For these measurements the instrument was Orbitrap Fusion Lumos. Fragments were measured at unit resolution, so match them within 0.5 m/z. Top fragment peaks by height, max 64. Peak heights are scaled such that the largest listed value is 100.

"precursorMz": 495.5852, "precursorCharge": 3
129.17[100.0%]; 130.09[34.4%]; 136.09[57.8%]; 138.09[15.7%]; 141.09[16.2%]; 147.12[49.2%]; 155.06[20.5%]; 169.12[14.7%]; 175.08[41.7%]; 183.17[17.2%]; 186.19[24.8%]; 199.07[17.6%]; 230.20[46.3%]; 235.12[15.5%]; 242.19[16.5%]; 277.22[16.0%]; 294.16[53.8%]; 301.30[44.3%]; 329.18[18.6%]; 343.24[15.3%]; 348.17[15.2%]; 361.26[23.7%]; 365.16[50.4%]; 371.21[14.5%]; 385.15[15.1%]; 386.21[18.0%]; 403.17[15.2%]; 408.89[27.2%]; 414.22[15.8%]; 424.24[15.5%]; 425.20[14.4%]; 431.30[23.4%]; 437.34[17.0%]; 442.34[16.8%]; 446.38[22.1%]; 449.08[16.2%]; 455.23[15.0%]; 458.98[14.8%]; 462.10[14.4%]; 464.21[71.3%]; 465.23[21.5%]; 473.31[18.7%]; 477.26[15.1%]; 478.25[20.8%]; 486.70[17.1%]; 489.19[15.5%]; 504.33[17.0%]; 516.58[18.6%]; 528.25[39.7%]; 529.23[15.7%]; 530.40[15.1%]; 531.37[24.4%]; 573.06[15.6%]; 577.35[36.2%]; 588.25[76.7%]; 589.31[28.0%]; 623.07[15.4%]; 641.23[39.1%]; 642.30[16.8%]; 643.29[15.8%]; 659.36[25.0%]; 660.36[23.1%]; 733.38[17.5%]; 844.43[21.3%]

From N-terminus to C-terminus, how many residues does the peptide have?
14 residues.

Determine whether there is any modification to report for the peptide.
Yes (oxidation on M13).

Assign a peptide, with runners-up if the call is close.
KVTGSDAGQLYAM[Oxidation]K
Estimated confidence: almost certain, 99%

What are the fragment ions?
- 147.12: y1
- 294.16: y2
- 365.16: y3
- 528.25: y4
- 641.23: y5
- 329.18: b3
- 386.21: b4
- 473.31: b5
- 588.25: b6
- 659.36: b7
- 844.43: b9
- 129.17: y1-H2O
- 348.17: y3-NH3
- 455.23: b5-H2O
- 301.30: a3
- 136.09: immonium Y
- 529.23: y4 M+1
- 589.31: b6 M+1
- 642.30: y5 M+1

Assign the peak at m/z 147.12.
What appears at m/z 147.12 is y1, namely the last residue (K), charge 1+.

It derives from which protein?
Ribosomal protein S6 kinase alpha-2 (Rps6ka2, Q9WUT3), residues 78 to 91.